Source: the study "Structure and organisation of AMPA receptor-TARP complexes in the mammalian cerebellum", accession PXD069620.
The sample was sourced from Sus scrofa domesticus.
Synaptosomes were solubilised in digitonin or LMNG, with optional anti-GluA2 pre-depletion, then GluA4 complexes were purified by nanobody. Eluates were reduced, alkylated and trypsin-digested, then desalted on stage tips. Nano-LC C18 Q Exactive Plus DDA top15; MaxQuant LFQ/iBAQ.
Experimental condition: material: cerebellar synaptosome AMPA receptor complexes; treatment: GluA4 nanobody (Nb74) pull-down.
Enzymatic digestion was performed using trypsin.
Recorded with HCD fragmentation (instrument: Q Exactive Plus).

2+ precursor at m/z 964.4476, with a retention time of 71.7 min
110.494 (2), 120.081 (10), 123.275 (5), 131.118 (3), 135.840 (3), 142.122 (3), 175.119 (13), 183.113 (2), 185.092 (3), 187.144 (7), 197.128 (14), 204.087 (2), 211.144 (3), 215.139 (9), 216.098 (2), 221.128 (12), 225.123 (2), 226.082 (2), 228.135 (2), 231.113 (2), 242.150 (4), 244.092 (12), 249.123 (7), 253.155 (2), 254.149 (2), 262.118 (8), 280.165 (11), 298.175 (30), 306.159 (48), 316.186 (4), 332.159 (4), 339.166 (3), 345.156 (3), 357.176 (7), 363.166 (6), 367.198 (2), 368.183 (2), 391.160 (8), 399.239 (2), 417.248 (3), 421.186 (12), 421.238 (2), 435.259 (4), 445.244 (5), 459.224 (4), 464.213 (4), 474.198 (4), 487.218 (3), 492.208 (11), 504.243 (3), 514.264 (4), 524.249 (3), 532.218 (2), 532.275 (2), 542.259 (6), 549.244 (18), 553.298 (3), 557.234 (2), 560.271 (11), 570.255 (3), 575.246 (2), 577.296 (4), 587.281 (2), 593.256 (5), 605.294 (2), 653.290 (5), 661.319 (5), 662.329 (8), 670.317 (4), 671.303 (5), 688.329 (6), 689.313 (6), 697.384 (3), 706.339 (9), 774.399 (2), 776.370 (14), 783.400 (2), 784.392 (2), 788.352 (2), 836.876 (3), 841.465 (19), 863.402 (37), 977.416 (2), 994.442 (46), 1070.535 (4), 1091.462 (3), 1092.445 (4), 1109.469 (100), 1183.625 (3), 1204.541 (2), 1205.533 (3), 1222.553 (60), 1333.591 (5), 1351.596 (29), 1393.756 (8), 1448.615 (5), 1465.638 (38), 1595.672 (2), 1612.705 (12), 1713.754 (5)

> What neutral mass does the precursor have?
1926.881 Da, the result of (m/z minus 1.00728) times 2.

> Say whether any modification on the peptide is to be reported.
Modifications to report: none.

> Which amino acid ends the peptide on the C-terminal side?
It is arginine (R).

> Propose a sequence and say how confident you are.
LTTFNEIDMSNIQDMR (0.99)

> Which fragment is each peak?
immonium F = 120.081, y1 = 175.119, a2 = 187.144, b2-H2O = 197.128, b2 = 215.139, int NE-CO = 216.098, int TF-CO = 221.128, int NE-H2O = 226.082, int NI = 228.135, int TF-H2O = 231.113, int IQ = 242.150, int NE = 244.092, int TF = 249.123, int FN = 262.118, b3-H2O = 298.175, y2 = 306.159, b3 = 316.186, int NEI-H2O = 339.166, int TFN-H2O = 345.156, int NEI = 357.176, int TFN = 363.166, int FNE = 391.160, y3 = 421.186, b4-H2O = 445.244, int TTFN = 464.213, int TFNE = 492.208, int FNEI = 504.243, y4-NH3 = 532.218, y4 = 549.244, b5-NH3 = 560.271, b5 = 577.296, y5 = 662.329, b6-H2O = 688.329, b6-NH3 = 689.313, b6 = 706.339, y6 = 776.370, y7 = 863.402, y8-NH3 = 977.416, y8 = 994.442, y9-H2O = 1091.462, y9-NH3 = 1092.445, y9 = 1109.469, y10-H2O = 1204.541, y10-NH3 = 1205.533, y10 = 1222.553, y11-H2O = 1333.591, y11 = 1351.596, y12-NH3 = 1448.615, y12 = 1465.638, y13-NH3 = 1595.672, y13 = 1612.705, y14 = 1713.754